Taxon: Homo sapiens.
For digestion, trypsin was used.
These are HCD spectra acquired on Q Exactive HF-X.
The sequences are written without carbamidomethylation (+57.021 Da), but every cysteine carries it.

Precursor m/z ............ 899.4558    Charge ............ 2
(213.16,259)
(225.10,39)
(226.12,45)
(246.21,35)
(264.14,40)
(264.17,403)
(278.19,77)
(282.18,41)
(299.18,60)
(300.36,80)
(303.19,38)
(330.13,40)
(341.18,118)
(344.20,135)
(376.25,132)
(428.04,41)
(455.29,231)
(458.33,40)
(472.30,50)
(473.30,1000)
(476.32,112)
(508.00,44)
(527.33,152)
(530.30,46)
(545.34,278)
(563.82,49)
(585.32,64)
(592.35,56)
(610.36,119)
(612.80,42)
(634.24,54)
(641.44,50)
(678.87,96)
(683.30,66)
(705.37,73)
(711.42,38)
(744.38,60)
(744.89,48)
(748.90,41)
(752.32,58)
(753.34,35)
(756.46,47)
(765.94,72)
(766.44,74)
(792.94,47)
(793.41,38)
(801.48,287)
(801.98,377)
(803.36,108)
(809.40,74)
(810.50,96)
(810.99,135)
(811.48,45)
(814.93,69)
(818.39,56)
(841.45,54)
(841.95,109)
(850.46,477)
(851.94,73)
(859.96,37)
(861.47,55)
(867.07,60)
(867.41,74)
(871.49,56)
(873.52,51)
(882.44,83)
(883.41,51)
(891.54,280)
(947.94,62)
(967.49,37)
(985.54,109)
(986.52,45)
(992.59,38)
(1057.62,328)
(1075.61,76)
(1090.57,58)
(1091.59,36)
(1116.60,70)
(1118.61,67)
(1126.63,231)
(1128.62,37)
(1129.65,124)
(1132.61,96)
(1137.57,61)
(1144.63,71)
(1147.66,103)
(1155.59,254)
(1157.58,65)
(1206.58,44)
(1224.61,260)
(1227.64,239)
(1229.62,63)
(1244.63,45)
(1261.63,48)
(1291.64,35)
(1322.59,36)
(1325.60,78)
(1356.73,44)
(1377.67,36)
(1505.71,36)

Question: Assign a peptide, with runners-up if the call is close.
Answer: VLMK[Label:2H(4)]S[Phospho]PS[Phospho]PALHPPQK[Label:2H(4)]
Probability correct: 99%

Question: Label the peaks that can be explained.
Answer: b2 213.16 | internal PQ 226.12 | internal MK[Label:2H(4)] 264.17 | internal PAL 282.18 | b3 344.20 | y3 376.25 | y4-H2O 455.29 | y4 473.30 | b4 476.32 | b5-H3PO4 545.34 | y5 610.36 | y11-H3PO4^2 612.80 | y12-H3PO4^2 678.87 | internal PS[Phospho]PALH 683.30 | b7-H3PO4 809.40 | parent-H3PO4^2 850.46 | y8 891.54 | y10-H3PO4 1057.62 | b10-H3PO4 1090.57 | y10 1155.59 | y11-H3PO4 1224.61 | b11-H3PO4 1227.64 | y11 1322.59 | b11 1325.60 | y12-H3PO4 1356.73